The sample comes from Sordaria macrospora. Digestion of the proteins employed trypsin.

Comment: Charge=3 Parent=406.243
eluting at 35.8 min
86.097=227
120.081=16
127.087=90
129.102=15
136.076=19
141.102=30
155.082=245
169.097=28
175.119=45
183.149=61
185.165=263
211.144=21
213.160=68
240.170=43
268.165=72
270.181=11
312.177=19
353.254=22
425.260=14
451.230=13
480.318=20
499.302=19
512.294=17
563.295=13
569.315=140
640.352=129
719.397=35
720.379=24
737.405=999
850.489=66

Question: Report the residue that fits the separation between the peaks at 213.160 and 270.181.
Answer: The distance between the peaks is 57.021, which fits the residue mass of glycine (G), 57.021.

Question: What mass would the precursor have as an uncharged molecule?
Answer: Take the m/z, subtract 1.00728, multiply what remains by 3, and you get 1215.707 Da.

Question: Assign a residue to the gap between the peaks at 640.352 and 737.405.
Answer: The separation is 97.053, consistent with proline (P) at residue mass 97.053.

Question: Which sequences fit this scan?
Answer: {"VLGPLPAGSLHR": "99%"}

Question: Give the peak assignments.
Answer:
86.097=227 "immonium L/I"
120.081=16 "none"
127.087=90 "int GP-28"
129.102=15 "none"
136.076=19 "none"
141.102=30 "int PA-28"
155.082=245 "int GP"
169.097=28 "int PA"
175.119=45 "y1"
183.149=61 "int PL-28"
185.165=263 "a2"
211.144=21 "int PL"
213.160=68 "b2"
240.170=43 "none"
268.165=72 "int LGP"
270.181=11 "b3"
312.177=19 "y2"
353.254=22 "none"
425.260=14 "y3"
451.230=13 "none"
480.318=20 "b5"
499.302=19 "none"
512.294=17 "y4"
563.295=13 "int PAGSLH"
569.315=140 "y5"
640.352=129 "y6"
719.397=35 "y7-18"
720.379=24 "y7-17"
737.405=999 "y7"
850.489=66 "y8"

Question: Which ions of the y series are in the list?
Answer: y1, y2, y3, y4, y5, y6, y7 and y8.

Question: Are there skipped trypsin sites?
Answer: It has none.

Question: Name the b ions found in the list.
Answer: b2, b3 and b5.

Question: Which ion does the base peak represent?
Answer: Ion y7 is the peak at m/z 737.405: the last 7 residues (PAGSLHR), charge 1+.